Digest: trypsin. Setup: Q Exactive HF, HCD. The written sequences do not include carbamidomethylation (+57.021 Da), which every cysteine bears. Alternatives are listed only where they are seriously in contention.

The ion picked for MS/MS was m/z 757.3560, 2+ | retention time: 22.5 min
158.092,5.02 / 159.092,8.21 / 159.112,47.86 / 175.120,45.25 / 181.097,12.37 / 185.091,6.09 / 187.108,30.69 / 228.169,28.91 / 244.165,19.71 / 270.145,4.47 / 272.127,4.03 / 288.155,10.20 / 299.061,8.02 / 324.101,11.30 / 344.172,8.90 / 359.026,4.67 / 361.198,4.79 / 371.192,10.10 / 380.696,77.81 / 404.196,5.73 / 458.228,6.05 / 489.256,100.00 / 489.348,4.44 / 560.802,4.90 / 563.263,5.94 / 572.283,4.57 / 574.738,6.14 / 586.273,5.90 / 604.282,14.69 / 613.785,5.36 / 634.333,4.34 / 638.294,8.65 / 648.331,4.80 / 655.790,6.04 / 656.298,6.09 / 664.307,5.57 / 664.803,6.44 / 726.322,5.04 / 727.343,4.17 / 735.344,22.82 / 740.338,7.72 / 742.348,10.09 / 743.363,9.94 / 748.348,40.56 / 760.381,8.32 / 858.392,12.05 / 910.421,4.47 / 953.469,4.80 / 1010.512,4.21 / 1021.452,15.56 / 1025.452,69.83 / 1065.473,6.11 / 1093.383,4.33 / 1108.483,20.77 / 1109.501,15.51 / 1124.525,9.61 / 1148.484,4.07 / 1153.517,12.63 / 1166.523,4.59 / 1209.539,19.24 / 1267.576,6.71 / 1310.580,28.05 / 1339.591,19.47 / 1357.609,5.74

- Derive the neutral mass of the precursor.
  The m/z less the proton mass (1.00728), all multiplied by 2, is 1512.697 Da.

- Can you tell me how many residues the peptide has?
  It has 13 residues.

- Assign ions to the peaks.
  [(175.120, "y1"), (361.198, "y2"), (489.256, "y4"), (604.282, "y5"), (760.381, "y6"), (380.696, "y6 2+"), (563.263, "y9 2+"), (613.785, "y10 2+"), (664.307, "y11 2+"), (187.108, "b2"), (288.155, "b3"), (910.421, "b8"), (1025.452, "b9"), (1153.517, "b11"), (1339.591, "b12"), (158.092, "y1-NH3"), (344.172, "y2-NH3"), (586.273, "y5-H2O"), (743.363, "y6-NH3"), (858.392, "y7-NH3"), (1021.452, "y8-NH3"), (1108.483, "y9-NH3"), (1209.539, "y10-NH3"), (1310.580, "y11-NH3"), (655.790, "y11-NH3 2+"), (270.145, "b3-H2O"), (371.192, "b4-H2O"), (458.228, "b5-H2O"), (159.112, "a2"), (748.348, "prec-H2O 2+"), (159.092, "imm W"), (664.803, "y11 2+ isotope")]

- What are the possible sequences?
  SVTTSYDRDGAWR (0.99)

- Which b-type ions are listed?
  b2, b3, b8, b9, b11 and b12.

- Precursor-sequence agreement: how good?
  Since the calculated m/z is 757.3551, the error works out to +1.1 ppm.

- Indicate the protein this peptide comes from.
  Fibronectin type-II domain-containing protein (A0A3Q2I719), residues 125 to 137.

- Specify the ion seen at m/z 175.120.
  The ion y1 accounts for m/z 175.120: the last residue (R), charge 1+.